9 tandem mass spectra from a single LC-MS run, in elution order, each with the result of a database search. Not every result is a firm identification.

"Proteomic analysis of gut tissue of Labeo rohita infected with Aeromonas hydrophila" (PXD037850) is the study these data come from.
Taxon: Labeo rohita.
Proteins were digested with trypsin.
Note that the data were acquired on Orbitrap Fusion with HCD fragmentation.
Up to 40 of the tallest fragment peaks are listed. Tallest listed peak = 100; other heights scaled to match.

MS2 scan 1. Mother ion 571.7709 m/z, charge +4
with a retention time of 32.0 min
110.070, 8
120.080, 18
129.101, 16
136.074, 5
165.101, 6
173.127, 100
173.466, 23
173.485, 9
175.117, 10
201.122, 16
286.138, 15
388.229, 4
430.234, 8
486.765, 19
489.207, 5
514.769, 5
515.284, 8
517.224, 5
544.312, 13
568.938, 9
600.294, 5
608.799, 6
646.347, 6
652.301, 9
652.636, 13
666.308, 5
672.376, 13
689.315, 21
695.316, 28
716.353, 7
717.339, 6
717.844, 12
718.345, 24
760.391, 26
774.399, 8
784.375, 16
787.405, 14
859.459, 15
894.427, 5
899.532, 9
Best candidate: SIESYHHVDEN(+0.98)GKDQGVNVR
Probability: 0.98
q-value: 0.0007
Marked peaks:
ion	m/z
a2	173.127
y18^3	695.316
y9^2	486.765
b2	201.122
y14^2	784.375
y7	787.405
y6	672.376
y5	544.312
y17^3 13C	652.636
y1	175.117
y15^3	568.938
y17^3	652.301
imm(H)	110.070
y11^2	608.799
imm(Y)	136.074
y12^2	666.308
y11-NH3^2	600.294
y3	388.229

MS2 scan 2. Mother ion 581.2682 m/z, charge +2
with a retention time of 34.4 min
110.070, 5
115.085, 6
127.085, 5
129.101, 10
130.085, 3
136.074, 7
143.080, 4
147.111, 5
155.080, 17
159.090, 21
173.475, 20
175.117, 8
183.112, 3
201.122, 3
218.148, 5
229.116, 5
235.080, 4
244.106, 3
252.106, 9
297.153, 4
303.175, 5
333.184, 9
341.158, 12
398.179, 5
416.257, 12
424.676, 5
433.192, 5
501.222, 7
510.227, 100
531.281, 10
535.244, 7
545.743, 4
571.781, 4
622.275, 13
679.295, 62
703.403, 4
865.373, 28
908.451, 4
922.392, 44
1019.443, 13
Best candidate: AAPGWGSSDASR
Probability: 0.99
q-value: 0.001
Cleavage: one end was not made by the enzyme
Marked peaks:
ion	m/z
y10^2	510.227
y7	679.295
y9	922.392
y8	865.373
imm(W)	159.090
int(PG)	155.080
y10	1019.443
y6	622.275
int(PGW)	341.158
y3	333.184
y1	175.117
y5	535.244
y10-H2O^2	501.222
a2	115.085
int(PG-CO)	127.085
int(PGWG)	398.179
y8-NH3^2	424.676
y8^2	433.192
y11^2	545.743
b2	143.080
b4	297.153
int(GW)	244.106

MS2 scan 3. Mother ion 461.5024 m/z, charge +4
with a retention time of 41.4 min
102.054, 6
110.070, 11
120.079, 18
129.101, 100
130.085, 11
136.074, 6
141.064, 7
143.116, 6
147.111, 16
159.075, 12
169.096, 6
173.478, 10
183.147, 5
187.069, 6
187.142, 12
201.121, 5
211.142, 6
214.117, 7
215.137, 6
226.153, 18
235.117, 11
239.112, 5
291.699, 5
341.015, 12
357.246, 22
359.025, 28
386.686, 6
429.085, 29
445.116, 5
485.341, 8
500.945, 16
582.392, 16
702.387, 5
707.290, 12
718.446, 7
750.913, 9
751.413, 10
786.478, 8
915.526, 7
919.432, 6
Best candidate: (+57.02)-VGEPHTHLEGFPKPLK
Probability: 0.70
Marked peaks:
ion	m/z
a1	129.101
y3	357.246
imm(F)	120.079
int(PK)	226.153
y1	147.111
y13^3	500.945
y5	582.392
int(GE-CO)	159.075
int(PH)	235.117
y1-NH3	130.085
imm(H)	110.070
y13^2 13C	751.413
y13^2	750.913
y4	485.341
y7	786.478
y8	915.526
b2	214.117
int(GE)	187.069
imm(E)	102.054
int(PL)	211.142
int(PL-CO)	183.147
int(HT)	239.112
y12^2	702.387
y5^2	291.699

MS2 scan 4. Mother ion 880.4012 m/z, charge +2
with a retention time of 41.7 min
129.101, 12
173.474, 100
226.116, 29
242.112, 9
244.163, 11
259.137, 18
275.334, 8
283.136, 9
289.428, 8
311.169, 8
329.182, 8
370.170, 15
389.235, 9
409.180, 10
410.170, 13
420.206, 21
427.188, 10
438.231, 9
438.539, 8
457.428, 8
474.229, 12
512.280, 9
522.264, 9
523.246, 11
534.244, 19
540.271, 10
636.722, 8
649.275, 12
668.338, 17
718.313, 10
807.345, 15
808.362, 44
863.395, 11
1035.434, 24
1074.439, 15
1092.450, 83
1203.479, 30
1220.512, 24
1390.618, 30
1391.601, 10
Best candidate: no confident match

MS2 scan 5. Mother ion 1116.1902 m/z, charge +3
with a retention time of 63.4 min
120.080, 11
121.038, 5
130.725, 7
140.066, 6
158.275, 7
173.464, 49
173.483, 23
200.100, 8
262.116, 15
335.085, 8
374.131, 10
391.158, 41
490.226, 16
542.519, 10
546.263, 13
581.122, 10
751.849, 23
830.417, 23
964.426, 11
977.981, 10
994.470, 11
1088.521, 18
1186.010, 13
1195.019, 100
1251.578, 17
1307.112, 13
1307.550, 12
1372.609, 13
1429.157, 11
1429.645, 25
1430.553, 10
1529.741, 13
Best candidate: FNEVLNQIPSNYHSNSP(+15.99)GPSGPP(+15.99)GPPGPM(+15.99)GPR
Probability: 0.35
Marked peaks:
ion	m/z
y24^2	1195.019
b3	391.158
y16^2	751.849
y25^2	1251.578
b4	490.226
b2	262.116
y24-H2O^2	1186.010
y27^2	1372.609
y11^2	546.263
imm(F)	120.080
y10	994.470
y20^2	964.426
y28^2	1429.157
b3-NH3	374.131

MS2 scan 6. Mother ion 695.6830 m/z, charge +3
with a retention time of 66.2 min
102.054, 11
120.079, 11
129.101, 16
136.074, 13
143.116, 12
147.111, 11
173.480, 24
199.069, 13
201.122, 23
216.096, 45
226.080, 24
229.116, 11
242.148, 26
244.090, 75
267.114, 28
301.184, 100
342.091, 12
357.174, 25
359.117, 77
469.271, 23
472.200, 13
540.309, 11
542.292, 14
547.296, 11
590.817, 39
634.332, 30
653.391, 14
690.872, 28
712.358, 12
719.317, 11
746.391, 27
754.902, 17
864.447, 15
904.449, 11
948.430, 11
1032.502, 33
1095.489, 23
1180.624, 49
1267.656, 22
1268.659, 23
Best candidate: no peptide assigned

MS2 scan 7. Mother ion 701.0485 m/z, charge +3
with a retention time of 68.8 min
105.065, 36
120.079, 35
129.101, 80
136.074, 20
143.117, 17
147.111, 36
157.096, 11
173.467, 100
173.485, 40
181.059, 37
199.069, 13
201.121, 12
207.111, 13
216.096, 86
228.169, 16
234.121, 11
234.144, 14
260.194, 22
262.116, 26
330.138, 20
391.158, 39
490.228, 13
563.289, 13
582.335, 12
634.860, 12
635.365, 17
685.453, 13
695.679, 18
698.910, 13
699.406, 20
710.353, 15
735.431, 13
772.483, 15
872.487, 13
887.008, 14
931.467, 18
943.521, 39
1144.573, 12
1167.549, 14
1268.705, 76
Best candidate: SQNFEVKPLN(+0.98)GNSAQLILK
Probability: 0.75
Runners-up: SQNFEVKPLNGN(+0.98)SAQLILK (0.10)
These differ only in where the modification sits.
Marked peaks, assuming the first:
ion	m/z
b2	216.096
y1-H2O	129.101
y12	1268.705
y17^2	943.521
int(NFE)	391.158
y1	147.111
imm(F)	120.079
y2	260.194
y13^2 13C	699.406
b3	330.138
y12^2 13C	635.365
y7	772.483
y6	685.453
int(NFEV)	490.228
b2-NH3	199.069
y13^2	698.910
y12^2	634.860

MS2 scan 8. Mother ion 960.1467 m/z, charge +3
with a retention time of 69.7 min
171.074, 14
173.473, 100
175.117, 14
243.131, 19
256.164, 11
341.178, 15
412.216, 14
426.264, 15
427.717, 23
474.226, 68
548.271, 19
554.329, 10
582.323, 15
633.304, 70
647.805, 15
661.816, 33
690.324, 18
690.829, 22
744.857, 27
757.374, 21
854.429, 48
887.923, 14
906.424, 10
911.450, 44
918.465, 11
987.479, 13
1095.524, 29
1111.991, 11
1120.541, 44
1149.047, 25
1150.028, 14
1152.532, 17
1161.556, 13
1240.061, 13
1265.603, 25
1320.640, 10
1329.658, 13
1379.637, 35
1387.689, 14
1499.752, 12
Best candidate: GLP(+15.99)GIQGPP(+15.99)GPTGPAGIGGP(+15.99)GPSGPP(+15.99)GLP(+15.99)GER
Probability: 0.35
Marked peaks:
ion	m/z
y13^2	633.304
y4	474.226
y8	854.429
y9	911.450
y25^2	1120.541
y15	1379.637
y14^2	661.816
y11	1095.524
y13	1265.603
y26^2	1149.047
y8^2	427.717
y15^2 13C	690.829
y7	757.374
y11^2	548.271
y15^2	690.324
b4	341.178
b6	582.323
int(P(+15.99)GIQ)	412.216
int(P(+15.99)G)	171.074
y1	175.117
y20^2	887.923
b15	1329.658
a3	256.164

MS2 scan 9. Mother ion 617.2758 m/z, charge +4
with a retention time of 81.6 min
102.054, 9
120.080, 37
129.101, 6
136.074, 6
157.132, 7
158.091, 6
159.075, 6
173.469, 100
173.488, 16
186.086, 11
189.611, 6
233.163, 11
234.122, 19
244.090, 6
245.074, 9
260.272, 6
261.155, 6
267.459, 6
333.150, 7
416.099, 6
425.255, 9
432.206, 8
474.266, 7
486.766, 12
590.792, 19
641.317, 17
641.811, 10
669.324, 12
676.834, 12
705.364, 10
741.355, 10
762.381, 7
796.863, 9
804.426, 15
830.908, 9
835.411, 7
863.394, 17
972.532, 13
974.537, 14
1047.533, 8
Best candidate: NAFTC(+57.02)FDEEATGFIH(+57.02)EDHLR
Probability: 0.70
Marked peaks:
ion	m/z
imm(F)	120.080
y9^2	590.792
y14^2	863.394
y10^2	641.317
y5	669.324
y11^2	676.834
b2	186.086
y12^2	741.355
y3	425.255
imm(E)	102.054
y13-H2O^2	796.863
y6^2	432.206
b3	333.150
a2	158.091